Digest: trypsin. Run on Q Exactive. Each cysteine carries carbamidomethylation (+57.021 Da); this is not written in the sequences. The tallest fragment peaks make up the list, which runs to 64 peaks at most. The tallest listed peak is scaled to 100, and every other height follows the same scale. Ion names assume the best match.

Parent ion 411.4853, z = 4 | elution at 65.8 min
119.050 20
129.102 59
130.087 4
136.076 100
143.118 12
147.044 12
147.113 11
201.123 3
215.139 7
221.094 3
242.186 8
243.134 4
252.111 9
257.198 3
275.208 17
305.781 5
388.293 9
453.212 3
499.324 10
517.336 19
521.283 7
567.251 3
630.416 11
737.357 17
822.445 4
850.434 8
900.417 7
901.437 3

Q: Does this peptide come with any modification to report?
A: No, nothing to report.

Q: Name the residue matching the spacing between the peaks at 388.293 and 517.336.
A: Observed difference: 129.043. Matching residue: glutamate (E). Residue mass: 129.043.

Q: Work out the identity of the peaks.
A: {"y(1) +K": 147.113, "y(2) +K": 275.208, "y(3) +I": 388.293, "y(4) +E": 517.336, "y(5) +I": 630.416, "b(2) +YG": 221.094, "b(8)": 900.417, "y(1)-H2O": 129.102, "y(1)-NH3": 130.087, "y(2)-H2O": 257.198, "y(4)-H2O": 499.324, "int. VT": 201.123, "int. IE-CO": 215.139, "int. IK": 242.186, "int. IE": 243.134, "int. NH": 252.111, "int. HVTD": 453.212, "imm(Y)": 136.076}

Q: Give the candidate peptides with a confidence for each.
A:
#1 YGINHVTDLIEIKK (0.99)

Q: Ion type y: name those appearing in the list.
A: y1, y2, y3, y4 and y5.